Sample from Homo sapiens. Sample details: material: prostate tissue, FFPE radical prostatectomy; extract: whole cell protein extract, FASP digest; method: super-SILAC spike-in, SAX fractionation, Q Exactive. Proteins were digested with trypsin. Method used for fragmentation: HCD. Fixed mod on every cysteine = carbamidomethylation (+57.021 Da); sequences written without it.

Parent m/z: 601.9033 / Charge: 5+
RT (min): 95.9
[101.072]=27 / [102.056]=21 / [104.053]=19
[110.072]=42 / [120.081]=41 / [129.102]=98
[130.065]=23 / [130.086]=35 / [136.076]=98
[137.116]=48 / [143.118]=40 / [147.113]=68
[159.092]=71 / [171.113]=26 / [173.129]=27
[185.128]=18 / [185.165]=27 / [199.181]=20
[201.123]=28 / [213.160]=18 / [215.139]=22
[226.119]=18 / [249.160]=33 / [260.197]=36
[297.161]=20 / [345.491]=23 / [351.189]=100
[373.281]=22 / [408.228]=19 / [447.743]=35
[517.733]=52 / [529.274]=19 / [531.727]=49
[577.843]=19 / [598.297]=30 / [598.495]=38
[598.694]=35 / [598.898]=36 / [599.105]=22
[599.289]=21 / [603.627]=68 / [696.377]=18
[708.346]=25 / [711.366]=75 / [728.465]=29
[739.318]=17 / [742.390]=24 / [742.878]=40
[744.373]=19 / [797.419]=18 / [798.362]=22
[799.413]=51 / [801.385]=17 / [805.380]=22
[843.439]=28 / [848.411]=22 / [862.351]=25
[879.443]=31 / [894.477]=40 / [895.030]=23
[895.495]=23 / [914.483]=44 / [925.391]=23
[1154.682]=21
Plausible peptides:
1. RGHIEDCGHWTQMDKPTEVNQILIK	0.99
PTMs: only the fixed ones; Chemical formula: C129H205N39O40S2; Precursor error: +5.1 ppm; Explained intensity: 42%; Measured neutral mass: 3004.480 Da
Peak annotations: 351.19 b3 | 129.10 y1-H2O | 159.09 immonium W | 147.11 y1 | 531.73 b9++ | 110.07 immonium H | 598.50 prec-NH3^5 | 260.20 y2 | 598.90 prec-NH3^5 2nd isotope | 598.69 prec-NH3^5 isotope | 130.09 y1-NH3 | 598.30 prec-H2O^5 | 728.47 y6 | 101.07 immonium Q | 862.35 b14++ | 708.35 b6 | 925.39 b8 | 373.28 y3 | 1154.68 y10 | 102.06 immonium E | 297.16 b5++ | 104.05 immonium M | 577.84 y10++ | 739.32 b12++